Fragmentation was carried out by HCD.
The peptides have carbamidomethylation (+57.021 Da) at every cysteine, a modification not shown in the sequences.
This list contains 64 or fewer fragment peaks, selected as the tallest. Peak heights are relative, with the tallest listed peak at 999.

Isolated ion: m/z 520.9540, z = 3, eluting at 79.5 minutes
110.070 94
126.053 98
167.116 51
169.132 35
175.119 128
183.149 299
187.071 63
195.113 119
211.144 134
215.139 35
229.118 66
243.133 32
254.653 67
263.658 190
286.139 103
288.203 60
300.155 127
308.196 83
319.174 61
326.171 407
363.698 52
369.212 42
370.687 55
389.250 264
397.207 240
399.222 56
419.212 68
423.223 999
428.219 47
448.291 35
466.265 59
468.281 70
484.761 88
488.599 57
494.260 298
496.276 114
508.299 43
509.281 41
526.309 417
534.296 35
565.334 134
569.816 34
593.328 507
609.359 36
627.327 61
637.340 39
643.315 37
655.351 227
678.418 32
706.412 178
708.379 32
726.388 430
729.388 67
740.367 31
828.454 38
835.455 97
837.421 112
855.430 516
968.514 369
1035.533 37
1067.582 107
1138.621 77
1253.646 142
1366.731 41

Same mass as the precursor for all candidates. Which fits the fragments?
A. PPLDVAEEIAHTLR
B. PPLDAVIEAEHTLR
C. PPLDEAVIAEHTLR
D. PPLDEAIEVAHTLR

It's B: PPLDAVIEAEHTLR. The matched b and y ions number 17 for A, 27 for B, 18 for C and 14 for D.

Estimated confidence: 0.99
Peak identities:
b4: 423.223
y7: 855.430
b6: 593.328
y6: 726.388
y4: 526.309
PLD internal: 326.171
y8: 968.514
PL-CO internal: 183.149
b5: 494.260
y3: 389.250
PLDA internal: 397.207
y5: 655.351
y4++: 263.658
b7: 706.412
y11: 1253.646
PL internal: 211.144
a6: 565.334
y1: 175.119
LDA internal: 300.155
b2: 195.113
PLDAV internal: 496.276
y7-H2O: 837.421
y9: 1067.582
DAV internal: 286.139
b8: 835.455
immonium H: 110.070
y8++: 484.761
b3: 308.196
y10: 1138.621
y7-H2O++: 419.212
y4-H2O++: 254.653
LD internal: 229.118
DA internal: 187.071
y11++: 627.327
y5-H2O++: 319.174
y2: 288.203
a5: 466.265
y13+++: 488.599
LDAV internal: 399.222
y6++: 363.698
a2: 167.116
y7++: 428.219
y4-H2O: 508.299
y12: 1366.731
y4-NH3: 509.281
y5-H2O: 637.340
b10: 1035.533
PLDAVI internal: 609.359
y9++: 534.296
TL internal: 215.139
y10++: 569.816
IE internal: 243.133
y6-H2O: 708.379
a7: 678.418